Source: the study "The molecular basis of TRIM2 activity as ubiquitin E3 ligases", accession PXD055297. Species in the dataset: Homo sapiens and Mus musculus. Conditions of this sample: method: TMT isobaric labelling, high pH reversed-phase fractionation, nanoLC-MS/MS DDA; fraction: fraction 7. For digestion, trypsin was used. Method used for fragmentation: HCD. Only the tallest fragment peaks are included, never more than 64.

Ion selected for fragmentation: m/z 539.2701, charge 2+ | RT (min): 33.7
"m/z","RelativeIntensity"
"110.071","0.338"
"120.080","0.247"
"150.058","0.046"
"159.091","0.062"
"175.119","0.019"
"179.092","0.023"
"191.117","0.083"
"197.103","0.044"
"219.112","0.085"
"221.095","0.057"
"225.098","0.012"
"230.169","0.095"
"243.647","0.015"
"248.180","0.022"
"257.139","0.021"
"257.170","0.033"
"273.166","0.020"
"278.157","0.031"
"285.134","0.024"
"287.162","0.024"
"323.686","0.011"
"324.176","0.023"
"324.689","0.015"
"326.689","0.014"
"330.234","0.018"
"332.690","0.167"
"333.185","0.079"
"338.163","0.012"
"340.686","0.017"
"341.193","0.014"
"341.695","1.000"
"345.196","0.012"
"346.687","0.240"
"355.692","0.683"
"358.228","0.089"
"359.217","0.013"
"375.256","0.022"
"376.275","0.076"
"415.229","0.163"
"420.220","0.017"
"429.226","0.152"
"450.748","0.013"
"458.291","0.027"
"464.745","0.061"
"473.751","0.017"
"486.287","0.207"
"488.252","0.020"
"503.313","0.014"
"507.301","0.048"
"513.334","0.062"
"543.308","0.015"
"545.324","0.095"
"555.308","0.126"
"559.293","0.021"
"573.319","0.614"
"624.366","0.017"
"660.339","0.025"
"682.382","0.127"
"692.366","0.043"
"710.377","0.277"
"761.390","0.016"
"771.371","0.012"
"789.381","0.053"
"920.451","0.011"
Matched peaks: 150.058 y1 | 221.095 y2 | 358.228 b1 | 486.287 b2 | 573.319 b3 | 710.377 b4 | 355.692 b4^2 | 429.226 b5^2 | 464.745 b6^2 | 555.308 b3-H2O | 692.366 b4-H2O | 346.687 b4-H2O^2 | 420.220 b5-H2O^2 | 330.234 a1 | 458.291 a2 | 545.324 a3 | 682.382 a4 | 191.117 int. FA-CO | 197.103 int. SH-CO | 219.112 int. FA | 225.098 int. SH | 257.139 int. HF-CO | 285.134 int. HF | 110.071 imm. H | 120.080 imm. F | 230.169 tag ion
Putative peptide: [TMT6plex]-QQSHFAM
Match probability: 95%
Chemical formula: C44[13C]4H73N12[15N]O13S
Calculated mass: 1076.5276 Da
Precursor mass error: -1.8 ppm
Bond coverage: 6 of 6
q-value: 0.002
Taxon: Homo sapiens
Precursor neutral mass: 1076.526 Da